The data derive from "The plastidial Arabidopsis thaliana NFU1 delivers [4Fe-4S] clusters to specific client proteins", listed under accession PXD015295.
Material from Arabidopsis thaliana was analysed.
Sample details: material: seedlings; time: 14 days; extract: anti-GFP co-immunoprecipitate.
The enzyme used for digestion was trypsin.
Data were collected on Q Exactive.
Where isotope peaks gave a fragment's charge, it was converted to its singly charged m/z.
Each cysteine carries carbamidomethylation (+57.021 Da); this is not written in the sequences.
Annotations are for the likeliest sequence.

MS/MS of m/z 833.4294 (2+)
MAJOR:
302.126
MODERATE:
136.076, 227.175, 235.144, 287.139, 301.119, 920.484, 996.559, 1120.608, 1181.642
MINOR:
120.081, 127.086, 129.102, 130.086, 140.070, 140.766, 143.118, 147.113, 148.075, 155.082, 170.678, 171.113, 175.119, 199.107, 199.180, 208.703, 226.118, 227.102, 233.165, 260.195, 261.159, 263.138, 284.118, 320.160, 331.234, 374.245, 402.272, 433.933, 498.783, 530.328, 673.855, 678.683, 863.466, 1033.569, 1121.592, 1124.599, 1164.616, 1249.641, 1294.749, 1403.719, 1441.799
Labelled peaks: 147.113 -> y1, 260.195 -> y2, 331.234 -> y3, 402.272 -> y4, 530.328 -> y5, 863.466 -> y8, 920.484 -> y9, 1033.569 -> y10, 1120.608 -> y11, 1249.641 -> y12, 673.855 -> y13++, 1403.719 -> y14, 263.138 -> b2, 320.160 -> b3, 129.102 -> y1-H2O, 130.086 -> y1-NH3, 235.144 -> a2, 136.076 -> immonium Y
Best hit: YVGPESIGM(diox)GIQAAIK (confidence 85%)
Modifications: dioxidation on M9
Molecular formula: C73H120N18O24S
Error: -0.1 ppm
Share of listed intensity explained: 28%
Bonds covered: 12 of 15
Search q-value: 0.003
Precursor neutral mass: 1664.844 Da